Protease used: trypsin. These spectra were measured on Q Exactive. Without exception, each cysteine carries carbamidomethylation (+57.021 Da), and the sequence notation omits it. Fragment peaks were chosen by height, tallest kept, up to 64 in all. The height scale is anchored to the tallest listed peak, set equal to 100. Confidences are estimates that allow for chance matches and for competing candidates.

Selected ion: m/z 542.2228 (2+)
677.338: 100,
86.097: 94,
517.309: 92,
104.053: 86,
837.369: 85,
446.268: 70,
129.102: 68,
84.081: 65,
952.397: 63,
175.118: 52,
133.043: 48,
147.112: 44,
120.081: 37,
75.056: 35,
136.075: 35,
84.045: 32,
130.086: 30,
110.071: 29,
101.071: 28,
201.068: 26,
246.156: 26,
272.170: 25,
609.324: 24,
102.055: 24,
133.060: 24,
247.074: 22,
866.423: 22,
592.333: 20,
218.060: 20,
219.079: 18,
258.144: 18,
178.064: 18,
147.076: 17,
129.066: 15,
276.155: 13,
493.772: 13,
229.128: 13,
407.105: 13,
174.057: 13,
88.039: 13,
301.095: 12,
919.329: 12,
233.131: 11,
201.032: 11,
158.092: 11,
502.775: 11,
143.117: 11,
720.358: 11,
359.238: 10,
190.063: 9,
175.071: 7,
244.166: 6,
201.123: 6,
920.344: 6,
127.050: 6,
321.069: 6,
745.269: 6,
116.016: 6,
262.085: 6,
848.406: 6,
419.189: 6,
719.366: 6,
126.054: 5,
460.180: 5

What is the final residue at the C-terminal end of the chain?
Arginine (R).

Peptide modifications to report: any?
No modifications to list.

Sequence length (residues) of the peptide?
Its length is 9 residues.

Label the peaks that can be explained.
175.118 = y1 +R | 246.156 = y2 +A | 359.238 = y3 +I | 446.268 = y4 +S | 517.309 = y5 +A | 677.338 = y6 +C | 837.369 = y7 +C | 419.189 = y7++ | 952.397 = y8 +D | 247.074 = b2 +MD | 407.105 = b3 +C | 158.092 = y1-NH3 | 229.128 = y2-NH3 | 219.079 = a2 | 201.123 = int SI | 321.069 = int CC | 86.097 = Imm-L/I | 88.039 = Imm-D | 104.053 = Imm-M | 133.043 = Imm-C(cam)

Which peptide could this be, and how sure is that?
MDCCASIAR [99%]

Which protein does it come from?
Tetraspanin (MEDL_65061, A0A8S3V7D8), residues 1 to 9; it is shared, with other genes numbering 1.

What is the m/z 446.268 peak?
That's y4 at m/z 446.268, in other words the last 4 residues (SIAR), charge 1+.

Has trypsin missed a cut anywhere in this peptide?
Count: 0.